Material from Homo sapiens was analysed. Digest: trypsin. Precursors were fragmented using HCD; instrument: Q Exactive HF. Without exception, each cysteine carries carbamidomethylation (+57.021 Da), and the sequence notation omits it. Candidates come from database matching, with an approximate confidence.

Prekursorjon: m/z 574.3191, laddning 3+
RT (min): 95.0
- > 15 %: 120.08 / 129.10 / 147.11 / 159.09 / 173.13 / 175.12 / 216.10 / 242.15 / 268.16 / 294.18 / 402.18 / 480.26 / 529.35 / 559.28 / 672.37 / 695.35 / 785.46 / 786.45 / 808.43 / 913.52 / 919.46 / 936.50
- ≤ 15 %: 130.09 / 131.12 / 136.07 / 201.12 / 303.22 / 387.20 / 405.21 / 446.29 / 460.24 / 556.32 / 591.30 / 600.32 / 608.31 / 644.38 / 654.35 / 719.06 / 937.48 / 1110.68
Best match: KFEPGILQLSQWFK 99%
Modified residues: none | Chemical formula: C84H125N19O20 | Theoretical neutral mass: 1719.9348 Da | Bonds covered: 10 of 13 | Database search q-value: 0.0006 | Source protein: Prostaglandin reductase 2 (PTGR2, Q8N8N7) | Species: Homo sapiens | Residues whose order the peaks leave open: K1-E3, P4-G5
Peak assignments:
mz,ion
672.37,b6
695.35,y5
120.08,Imm-F
808.43,y6
559.28,b5
129.10,y1-H2O
919.46,y7-NH3
242.15,internal LQ
173.13,internal LS-CO
785.46,b7
936.50,y7
480.26,y3
268.16,internal PGI
159.09,Imm-W
147.11,y1
216.10,internal SQ
913.52,b8
402.18,internal SQW
294.18,y2
644.38,a6
201.12,internal LS
130.09,y1-NH3
387.20,b3-H2O
405.21,b3
608.31,y4
654.35,b6-H2O
591.30,y4-NH3
460.24,y7-NH3^2